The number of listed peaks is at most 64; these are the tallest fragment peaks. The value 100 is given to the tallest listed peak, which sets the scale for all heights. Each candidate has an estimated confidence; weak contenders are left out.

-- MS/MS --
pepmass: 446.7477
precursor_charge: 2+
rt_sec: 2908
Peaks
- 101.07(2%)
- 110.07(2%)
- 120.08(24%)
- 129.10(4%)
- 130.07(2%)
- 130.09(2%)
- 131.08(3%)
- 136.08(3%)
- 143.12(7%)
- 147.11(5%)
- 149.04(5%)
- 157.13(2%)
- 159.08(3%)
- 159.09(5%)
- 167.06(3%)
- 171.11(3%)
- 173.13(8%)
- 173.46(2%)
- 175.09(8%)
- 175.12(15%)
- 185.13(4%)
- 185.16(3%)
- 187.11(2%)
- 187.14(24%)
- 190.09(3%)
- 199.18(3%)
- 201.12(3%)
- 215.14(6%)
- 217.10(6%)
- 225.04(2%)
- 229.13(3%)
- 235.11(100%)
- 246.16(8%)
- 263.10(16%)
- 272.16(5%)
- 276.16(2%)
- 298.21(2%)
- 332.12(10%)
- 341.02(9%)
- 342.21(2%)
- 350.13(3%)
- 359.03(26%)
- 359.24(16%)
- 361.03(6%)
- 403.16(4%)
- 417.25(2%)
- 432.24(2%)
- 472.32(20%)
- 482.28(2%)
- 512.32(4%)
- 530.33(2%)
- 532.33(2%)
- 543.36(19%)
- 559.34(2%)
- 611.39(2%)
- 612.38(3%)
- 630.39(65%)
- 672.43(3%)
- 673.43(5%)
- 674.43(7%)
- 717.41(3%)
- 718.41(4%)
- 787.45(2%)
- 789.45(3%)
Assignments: y1+ 175.12, y2+ 246.16, y3+ 359.24, y4+ 472.32, y5+ 543.36, y6+ 630.39, b2+ 263.10, b3+ 350.13, y2-NH3+ 229.13, y3-NH3+ 342.21, y6-H2O+ 612.38, b3-H2O+ 332.12, b4-H2O+ 403.16, a2+ 235.11, int(SA-CO) 131.08, int(AL-CO) 157.13, int(SA) 159.08, int(AL) 185.13, int(SAL) 272.16, int(ALI) 298.21, F immonium 120.08
First choice: DFSALIAR
Confidence: near certain
Other possibilities: none in contention
Theoretical neutral mass: 891.4814 Da; Share of listed intensity explained: 62%; Cleavages seen: 6 of 7; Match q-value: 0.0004; Protein: Leucine-specific-binding protein (livK, P04816); Protein positions: 204-211; Species: Escherichia coli; Order taken from the database: D1-F2

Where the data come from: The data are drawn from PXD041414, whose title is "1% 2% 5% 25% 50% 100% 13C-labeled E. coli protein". Origin (species): Escherichia coli. Experimental condition: material: cells; medium: M9 minimal medium with glucose; extract: TCA-acetone protein extract, FASP tryptic digest; treatment: 13C-glucose labelling; dose: 5% 13C atom abundance. Digestion: trypsin. Acquisition details: instrument Orbitrap Fusion, fragmentation HCD.